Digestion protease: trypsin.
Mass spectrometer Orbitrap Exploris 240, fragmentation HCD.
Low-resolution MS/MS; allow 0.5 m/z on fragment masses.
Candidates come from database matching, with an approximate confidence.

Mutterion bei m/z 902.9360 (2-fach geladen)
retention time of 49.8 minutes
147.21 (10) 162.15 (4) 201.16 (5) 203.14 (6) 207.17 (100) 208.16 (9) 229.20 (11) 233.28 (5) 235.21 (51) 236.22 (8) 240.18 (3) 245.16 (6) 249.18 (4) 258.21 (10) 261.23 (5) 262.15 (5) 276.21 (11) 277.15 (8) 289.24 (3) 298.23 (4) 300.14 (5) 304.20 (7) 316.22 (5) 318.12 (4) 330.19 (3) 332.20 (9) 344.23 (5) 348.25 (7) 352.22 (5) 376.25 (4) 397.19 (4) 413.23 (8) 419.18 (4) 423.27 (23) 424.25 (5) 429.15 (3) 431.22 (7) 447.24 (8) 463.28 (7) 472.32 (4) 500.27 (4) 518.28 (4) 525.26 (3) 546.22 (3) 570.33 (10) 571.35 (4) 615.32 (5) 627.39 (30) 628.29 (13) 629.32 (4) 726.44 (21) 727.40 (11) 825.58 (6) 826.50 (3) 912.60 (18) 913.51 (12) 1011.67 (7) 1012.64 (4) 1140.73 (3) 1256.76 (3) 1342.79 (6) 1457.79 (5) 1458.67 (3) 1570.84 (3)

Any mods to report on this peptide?
No, there is none to report.

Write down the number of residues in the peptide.
A total of 16 residues.

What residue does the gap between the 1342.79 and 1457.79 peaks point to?
Gap: 115.00 | Match: aspartate (D) | Residue mass: 115.03

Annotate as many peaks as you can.
147.21: y1 +K, 276.21: y2 +E, 423.27: y3 +F, 570.33: y4 +F, 627.39: y5 +G, 726.44: y6 +V, 825.58: y7 +V, 912.60: y8 +S, 1011.67: y9 +V, 1140.73: y10 +E, 1342.79: y12 +SD, 1457.79: y13 +D, 1570.84: y14 +L, 235.21: b2 +SF, 348.25: b3 +L, 463.28: b4 +D, 258.21: y2-H2O, 330.19: b3-H2O, 207.17: a2, 424.25: y3 isotope, 571.35: y4 isotope, 628.29: y5 isotope, 727.40: y6 isotope, 826.50: y7 isotope, 913.51: y8 isotope, 1012.64: y9 isotope, 1458.67: y13 isotope

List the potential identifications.
#1 SFLDSDEVSVVGFFEK (confident)

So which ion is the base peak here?
The peak at m/z 207.17 comes from a2, that is, the first 2 residues (SF), charge 1+, minus CO.

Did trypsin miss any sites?
No, none.

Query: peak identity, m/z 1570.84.
Ion: y14. m/z: 1570.84. Corresponds to the last 14 residues (LDSDEVSVVGFFEK), charge 1+.